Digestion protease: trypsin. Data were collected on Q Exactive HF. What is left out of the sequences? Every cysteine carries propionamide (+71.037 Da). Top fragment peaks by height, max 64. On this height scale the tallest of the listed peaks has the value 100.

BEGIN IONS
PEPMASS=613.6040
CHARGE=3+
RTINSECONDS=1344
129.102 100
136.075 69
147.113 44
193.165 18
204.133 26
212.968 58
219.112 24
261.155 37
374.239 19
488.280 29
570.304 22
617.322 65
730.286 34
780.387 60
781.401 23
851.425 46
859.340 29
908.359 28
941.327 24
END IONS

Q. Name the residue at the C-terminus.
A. Lysine, K.

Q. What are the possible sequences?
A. NYHSGNGEEAYENLNK
ID confidence: 99%

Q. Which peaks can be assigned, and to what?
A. 129.102 is y1-H2O, 136.075 is Y immonium, 617.322 is y5, 780.387 is y6, 851.425 is y7, 147.113 is y1, 261.155 is y2, 730.286 is b7, 488.280 is y4, 859.340 is b8, 374.239 is y3